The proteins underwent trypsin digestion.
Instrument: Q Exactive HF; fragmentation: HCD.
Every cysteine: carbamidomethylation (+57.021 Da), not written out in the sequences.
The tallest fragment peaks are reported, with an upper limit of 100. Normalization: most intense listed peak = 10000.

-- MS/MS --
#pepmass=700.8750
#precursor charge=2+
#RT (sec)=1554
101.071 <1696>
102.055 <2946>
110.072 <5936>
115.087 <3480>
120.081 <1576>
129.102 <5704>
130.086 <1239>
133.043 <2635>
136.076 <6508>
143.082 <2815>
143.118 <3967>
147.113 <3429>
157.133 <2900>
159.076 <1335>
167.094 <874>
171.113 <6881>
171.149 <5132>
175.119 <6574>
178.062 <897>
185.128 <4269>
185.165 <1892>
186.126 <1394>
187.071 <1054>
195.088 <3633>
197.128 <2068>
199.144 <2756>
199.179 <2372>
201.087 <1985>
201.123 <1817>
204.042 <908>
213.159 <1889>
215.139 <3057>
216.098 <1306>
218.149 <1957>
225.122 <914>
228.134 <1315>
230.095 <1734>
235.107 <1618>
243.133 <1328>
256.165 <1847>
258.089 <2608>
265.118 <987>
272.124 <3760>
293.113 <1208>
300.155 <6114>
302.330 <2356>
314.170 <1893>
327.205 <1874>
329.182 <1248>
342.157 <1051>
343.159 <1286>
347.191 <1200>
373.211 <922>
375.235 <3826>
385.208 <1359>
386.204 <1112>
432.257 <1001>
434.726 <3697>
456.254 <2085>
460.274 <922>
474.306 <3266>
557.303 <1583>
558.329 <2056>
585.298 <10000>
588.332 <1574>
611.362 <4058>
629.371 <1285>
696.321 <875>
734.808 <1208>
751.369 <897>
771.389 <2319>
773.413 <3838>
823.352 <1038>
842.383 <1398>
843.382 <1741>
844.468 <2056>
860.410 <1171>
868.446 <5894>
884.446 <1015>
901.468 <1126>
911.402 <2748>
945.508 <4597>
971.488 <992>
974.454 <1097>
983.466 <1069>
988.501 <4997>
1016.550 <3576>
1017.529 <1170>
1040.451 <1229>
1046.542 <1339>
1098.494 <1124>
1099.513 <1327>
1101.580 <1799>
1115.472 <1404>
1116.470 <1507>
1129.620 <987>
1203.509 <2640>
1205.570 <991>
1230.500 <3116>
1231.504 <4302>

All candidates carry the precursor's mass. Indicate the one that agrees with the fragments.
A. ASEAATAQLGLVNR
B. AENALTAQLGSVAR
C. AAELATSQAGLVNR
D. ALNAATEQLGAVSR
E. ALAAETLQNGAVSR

Option: C; peptide: AAELATSQAGLVNR. For the b and y ions, the match counts are 3 for A, 3 for B, 12 for C, 3 for D and 9 for E.

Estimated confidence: 90%
Not ruled out: VAELSQANGALEAK (prob. 5%)
Matched peaks for the first candidate:
mz,ion
175.119,y1 +R
558.329,y5
629.371,y6 +A
844.468,y8 +SQ
945.508,y9 +T
1016.550,y10 +A
1129.620,y11 +L
143.082,b2 +AA
272.124,b3 +E
385.208,b4 +L
456.254,b5 +A
557.303,b6 +T
115.087,a2
101.071,imm Q
102.055,imm E
Further peaks fit a co-eluting peptide: RGLEEPCSADDPCHVSLR (3+, m/z 699.98): y3 375.235, y4 474.306, b5 585.298, y5 611.362, y6 771.389, b7 842.383, y7 868.446, y8 983.466, y9 1098.494, b10 1115.472, b11 1230.500